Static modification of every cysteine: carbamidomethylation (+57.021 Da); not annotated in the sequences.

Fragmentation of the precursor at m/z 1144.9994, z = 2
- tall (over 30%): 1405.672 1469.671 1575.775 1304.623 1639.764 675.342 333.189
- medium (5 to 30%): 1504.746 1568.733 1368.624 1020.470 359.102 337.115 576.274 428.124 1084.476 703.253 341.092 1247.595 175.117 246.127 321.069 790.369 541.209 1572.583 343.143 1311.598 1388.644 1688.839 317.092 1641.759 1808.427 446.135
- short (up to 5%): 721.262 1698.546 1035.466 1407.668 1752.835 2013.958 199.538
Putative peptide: ESCCIAVTGNLFM(+15.99)DVQDASR, probability 0.99
Mods: oxidation on M13
Elemental formula: C92H149N27O35S3
Theoretical neutral mass: 2287.9872 Da
Precursor error: -1.3 ppm
Cleavages seen: 12 of 19
Protein: Metallo-beta-lactamase domain-containing protein 1 (A0A5K4F0M2)
Location: 155-174
Species: Schistosoma mansoni
Precursor neutral mass: 2287.984 Da
Identified fragments: [(175.117, "y1 +R"), (333.189, "y3 +AS"), (576.274, "y5 +QD"), (675.342, "y6 +V"), (790.369, "y7 +D"), (1084.476, "y9 +FM(+15.99)"), (1311.598, "y11 +NL"), (1368.624, "y12 +G"), (1469.671, "y13 +T"), (1568.733, "y14 +V"), (1639.764, "y15 +A"), (1752.835, "y16 +I"), (721.262, "b6"), (1020.470, "y9-64"), (1247.595, "y11-64"), (1304.623, "y12-64"), (1405.672, "y13-64"), (1504.746, "y14-64"), (1575.775, "y15-64"), (359.102, "b3-18"), (703.253, "b6-18"), (321.069, "int. CC")]

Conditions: Sample: Schistosoma mansoni. Proteins were subjected to digestion with trypsin.